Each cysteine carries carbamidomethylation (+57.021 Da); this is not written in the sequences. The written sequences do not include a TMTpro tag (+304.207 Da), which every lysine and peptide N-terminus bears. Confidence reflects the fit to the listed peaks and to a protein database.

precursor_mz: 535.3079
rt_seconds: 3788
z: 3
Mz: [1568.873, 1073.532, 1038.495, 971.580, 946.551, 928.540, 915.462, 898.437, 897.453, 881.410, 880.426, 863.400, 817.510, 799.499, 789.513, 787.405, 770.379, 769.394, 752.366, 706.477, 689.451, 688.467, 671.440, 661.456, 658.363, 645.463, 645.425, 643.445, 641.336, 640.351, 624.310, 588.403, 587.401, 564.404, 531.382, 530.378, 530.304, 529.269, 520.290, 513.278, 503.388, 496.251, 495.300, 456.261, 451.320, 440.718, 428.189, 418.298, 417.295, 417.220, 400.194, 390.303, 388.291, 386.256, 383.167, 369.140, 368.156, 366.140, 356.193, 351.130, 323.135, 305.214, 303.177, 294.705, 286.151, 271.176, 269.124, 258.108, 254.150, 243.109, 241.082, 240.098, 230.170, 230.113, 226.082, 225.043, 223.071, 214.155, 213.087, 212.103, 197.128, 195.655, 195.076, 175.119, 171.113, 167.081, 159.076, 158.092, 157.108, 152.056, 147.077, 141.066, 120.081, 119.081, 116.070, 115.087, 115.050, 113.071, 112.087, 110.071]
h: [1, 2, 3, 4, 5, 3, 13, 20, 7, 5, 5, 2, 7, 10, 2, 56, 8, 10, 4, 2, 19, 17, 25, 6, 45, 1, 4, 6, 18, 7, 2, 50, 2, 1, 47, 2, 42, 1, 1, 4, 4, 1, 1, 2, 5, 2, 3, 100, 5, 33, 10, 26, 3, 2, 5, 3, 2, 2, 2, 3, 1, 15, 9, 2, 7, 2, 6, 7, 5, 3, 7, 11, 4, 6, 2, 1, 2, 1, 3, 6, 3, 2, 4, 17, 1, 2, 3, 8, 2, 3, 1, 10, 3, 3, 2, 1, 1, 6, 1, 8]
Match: IIGTQEQLNQR
Assignment confidence: very high
Modified residues: only the fixed ones | Molecular formula: C62[13C]7H119N19[15N]2O22 | Calculated mass: 1602.9014 Da | Share of listed intensity explained: 78% | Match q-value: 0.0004 | Observed mass: 1602.902 Da | Residues whose order the peaks leave open: none
Fragment annotation: 175.119: y1, 303.177: y2, 417.220: y3, 530.304: y4, 658.363: y5, 787.405: y6, 915.462: y7, 1073.532: y9, 418.298: b1, 531.382: b2, 588.403: b3, 689.451: b4, 817.510: b5, 946.551: b6, 157.108: y1-H2O, 158.092: y1-NH3, 286.151: y2-NH3, 400.194: y3-NH3, 513.278: y4-NH3, 641.336: y5-NH3, 769.394: y6-H2O, 770.379: y6-NH3, 897.453: y7-H2O, 898.437: y7-NH3, 671.440: b4-H2O, 799.499: b5-H2O, 928.540: b6-H2O, 390.303: a1, 503.388: a2, 661.456: a4, 789.513: a5, 141.066: int GT-H2O, 159.076: int GT, 171.113: int IG, 212.103: int TQ-H2O, 230.113: int TQ, 240.098: int QE-H2O, 243.109: int NQ, 258.108: int QE, 356.193: int QLN, 112.087: immonium R-NH3, 305.214: whole tag

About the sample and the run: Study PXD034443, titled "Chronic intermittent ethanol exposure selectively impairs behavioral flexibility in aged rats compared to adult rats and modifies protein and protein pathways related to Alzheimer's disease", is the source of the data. The sample material stems from Rattus norvegicus. Recorded for this sample: material: hippocampus; time: young adult (8 weeks old at start); extract: phosphopeptide enrichment; tmt mix: ethanol gavage and water gavage rats; fraction: 10. The peptides come from proteins digested with trypsin. The peptides were measured on Q Exactive HF.